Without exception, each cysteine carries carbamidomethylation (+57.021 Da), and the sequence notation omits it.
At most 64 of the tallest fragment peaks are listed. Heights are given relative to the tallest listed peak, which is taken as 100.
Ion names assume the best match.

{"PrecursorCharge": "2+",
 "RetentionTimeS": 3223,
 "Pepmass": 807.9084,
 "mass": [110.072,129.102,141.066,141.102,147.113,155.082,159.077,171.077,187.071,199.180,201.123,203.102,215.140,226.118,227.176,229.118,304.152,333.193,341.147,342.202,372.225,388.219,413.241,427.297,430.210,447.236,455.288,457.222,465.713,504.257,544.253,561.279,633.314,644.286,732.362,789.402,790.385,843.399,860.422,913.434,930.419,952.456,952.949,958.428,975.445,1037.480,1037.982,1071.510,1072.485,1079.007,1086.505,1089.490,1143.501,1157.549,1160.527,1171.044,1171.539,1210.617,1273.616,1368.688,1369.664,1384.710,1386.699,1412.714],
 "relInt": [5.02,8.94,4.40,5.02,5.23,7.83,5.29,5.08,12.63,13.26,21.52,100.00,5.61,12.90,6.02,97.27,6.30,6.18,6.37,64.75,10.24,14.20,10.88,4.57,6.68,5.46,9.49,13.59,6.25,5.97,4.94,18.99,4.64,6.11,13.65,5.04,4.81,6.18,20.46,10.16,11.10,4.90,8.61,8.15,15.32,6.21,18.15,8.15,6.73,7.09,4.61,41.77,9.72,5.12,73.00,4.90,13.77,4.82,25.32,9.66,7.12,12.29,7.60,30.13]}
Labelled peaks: 203.102 = y2 +PS, 304.152 = y3 +T, 732.362 = y7, 860.422 = y8 +Q, 975.445 = y9 +D, 1089.490 = y10 +N, 1160.527 = y11 +A, 1273.616 = y12 +I, 1386.699 = y13 +I, 229.118 = b2 +VE, 342.202 = b3 +I, 455.288 = b4 +I, 1210.617 = b11, 1412.714 = b13 +TT, 843.399 = y8-NH3, 958.428 = y9-NH3, 1143.501 = y11-NH3, 1368.688 = y13-H2O, 1369.664 = y13-NH3, 1037.480 = b10-NH3, 201.123 = a2, 1384.710 = a13, 199.180 = int(II-CO), 227.176 = int(II)
Putative peptide: VEIIANDQGNRTTPS
ID confidence: moderate
Other candidates: VEILANDQGNRTTPS, very low

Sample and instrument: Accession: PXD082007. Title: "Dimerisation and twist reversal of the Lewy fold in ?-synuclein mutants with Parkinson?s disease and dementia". The sample originates from Homo sapiens. Protein digestion was performed with trypsin. The method of fragmentation was HCD.